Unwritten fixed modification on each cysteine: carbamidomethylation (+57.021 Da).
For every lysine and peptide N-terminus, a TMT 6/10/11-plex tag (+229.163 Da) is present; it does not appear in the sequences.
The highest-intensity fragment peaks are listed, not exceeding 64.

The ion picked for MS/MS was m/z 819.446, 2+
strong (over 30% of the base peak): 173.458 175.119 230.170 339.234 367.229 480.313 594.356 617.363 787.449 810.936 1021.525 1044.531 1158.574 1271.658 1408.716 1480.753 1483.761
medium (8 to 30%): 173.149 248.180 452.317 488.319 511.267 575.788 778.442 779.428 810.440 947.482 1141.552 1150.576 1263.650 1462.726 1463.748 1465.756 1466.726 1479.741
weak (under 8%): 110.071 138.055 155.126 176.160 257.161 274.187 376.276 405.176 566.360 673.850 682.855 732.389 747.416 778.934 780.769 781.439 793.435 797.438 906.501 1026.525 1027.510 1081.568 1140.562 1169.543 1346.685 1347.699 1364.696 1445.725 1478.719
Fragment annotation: 175.12 (y1) | 274.19 (y2) | 488.32 (y4) | 617.36 (y5) | 732.39 (y6) | 947.48 (y8) | 1044.53 (y9) | 1158.57 (y10) | 1271.66 (y11) | 367.23 (b1) | 480.31 (b2) | 594.36 (b3) | 778.44 (b5) | 906.50 (b6) | 1021.53 (b7) | 511.27 (b7(2+)) | 1150.58 (b8) | 575.79 (b8(2+)) | 1263.65 (b9) | 1364.70 (b10) | 682.86 (b10(2+)) | 257.16 (y2-17) | 1026.53 (y9-18) | 1027.51 (y9-17) | 1140.56 (y10-18) | 1141.55 (y10-17) | 1346.69 (b10-18) | 673.85 (b10-18(2+)) | 339.23 (a1) | 452.32 (a2) | 566.36 (a3) | 810.44 (prec-18(2+)) | 810.94 (prec-17(2+)) | 110.07 (imm H) | 230.17 (intact tag) | 1347.70 (b10-18 13C)
Interpretation: HINPSQDELTVR - firm, 99%
Modified residues: only the fixed ones; Elemental formula: C67[13C]4H117N20[15N]O23; Share of listed intensity explained: 66%; Backbone bonds with an ion: 11 of 11; From protein: Adhesion G-protein coupled receptor G2 (ADGRG2, Q8IZP9); Protein's organism: Homo sapiens; Order taken from the database: none

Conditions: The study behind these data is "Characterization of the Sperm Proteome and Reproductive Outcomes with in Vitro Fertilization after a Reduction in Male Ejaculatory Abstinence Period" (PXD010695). Sample origin: Homo sapiens. Experimental condition: material: sperm from semen; clinical group: normal. The peptides result from digestion with trypsin. Tandem mass spectra were obtained on Orbitrap Fusion by means of HCD fragmentation.